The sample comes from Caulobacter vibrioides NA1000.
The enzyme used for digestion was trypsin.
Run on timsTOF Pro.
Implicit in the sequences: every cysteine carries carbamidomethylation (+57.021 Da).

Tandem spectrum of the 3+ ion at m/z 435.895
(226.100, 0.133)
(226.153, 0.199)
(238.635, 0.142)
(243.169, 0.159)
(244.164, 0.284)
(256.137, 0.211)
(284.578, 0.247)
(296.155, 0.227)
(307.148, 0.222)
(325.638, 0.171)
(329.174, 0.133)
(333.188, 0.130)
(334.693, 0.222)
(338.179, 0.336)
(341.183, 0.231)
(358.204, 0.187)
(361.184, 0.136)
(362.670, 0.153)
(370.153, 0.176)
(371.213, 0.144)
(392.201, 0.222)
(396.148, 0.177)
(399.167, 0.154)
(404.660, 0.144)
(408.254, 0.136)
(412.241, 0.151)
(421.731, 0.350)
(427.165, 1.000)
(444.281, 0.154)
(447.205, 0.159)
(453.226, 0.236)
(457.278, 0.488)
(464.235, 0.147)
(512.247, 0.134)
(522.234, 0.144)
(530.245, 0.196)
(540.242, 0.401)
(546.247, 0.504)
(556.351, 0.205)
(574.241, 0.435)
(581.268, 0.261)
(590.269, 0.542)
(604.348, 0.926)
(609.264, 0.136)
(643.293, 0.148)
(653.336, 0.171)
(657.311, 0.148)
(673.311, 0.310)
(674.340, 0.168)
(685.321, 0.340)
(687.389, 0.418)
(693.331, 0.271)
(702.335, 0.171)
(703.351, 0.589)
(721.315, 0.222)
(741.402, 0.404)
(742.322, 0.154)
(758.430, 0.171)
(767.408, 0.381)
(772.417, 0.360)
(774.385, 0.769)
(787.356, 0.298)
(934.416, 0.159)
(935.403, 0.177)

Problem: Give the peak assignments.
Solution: 244.16 y2 +PK; 358.20 y3 +N; 457.28 y4 +V; 604.35 y5 +F; 741.40 y6 +H; 421.73 y7++ +T; 333.19 b3 +KFG; 464.24 b4 +M; 702.34 b6 +TH; 226.15 y2-H2O; 341.18 y3-NH3; 447.21 b4-NH3; 685.32 b6-NH3; 674.34 a6; 653.34 prec++; 361.18 FVN internal; 370.15 MTH internal

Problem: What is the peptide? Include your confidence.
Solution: KFGMTHFVNPK 0.99

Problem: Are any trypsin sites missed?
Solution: The chain stayed uncut after K1, which makes 1.

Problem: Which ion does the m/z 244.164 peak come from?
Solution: For m/z 244.164, the assignment is y2: the last 2 residues (PK), charge 1+.

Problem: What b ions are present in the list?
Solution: b3, b4 and b6.